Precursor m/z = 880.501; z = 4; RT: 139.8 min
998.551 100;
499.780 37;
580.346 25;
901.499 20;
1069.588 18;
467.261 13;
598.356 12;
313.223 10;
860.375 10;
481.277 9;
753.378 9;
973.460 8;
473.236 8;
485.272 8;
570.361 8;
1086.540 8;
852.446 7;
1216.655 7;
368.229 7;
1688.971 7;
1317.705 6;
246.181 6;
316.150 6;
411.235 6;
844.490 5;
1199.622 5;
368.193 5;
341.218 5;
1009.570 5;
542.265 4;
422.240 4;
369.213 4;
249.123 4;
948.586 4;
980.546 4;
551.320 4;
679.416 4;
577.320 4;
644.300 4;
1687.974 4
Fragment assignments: 246.181 y2 +VK | 577.320 y5 +TTE | 901.499 y8 +PNL | 998.551 y9 +P | 499.780 y9++ | 1069.588 y10 +A | 1216.655 y11 +F | 1317.705 y12 +T | 341.218 b4 | 598.356 b7 +GTV | 980.546 y9-H2O | 1199.622 y11-NH3 | 481.277 b6-H2O | 580.346 b7-H2O | 313.223 a4 | 570.361 a7 | 249.123 int. TF | 369.213 int. PGTL | 411.235 int. PVGR(cit) | 422.240 int. PPNL
Call: IGGIGTVPVGR(cit)VETGVLKPGTLVTFAPPNLTTEVK
Conf.: outside chance
Alternatives: IGGIGTVPVGRVETGVLKPGTLVTFAPPNLTTEVK selected as M+1 - outside chance
Either deamidation, or the instrument picked a heavier isotope.

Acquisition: The specimen is from Sparus aurata. Conditions of this sample: material: skin mucus; treatment: hypoxia. Proteins were cut into peptides with trypsin. Instrument of acquisition: Q Exactive.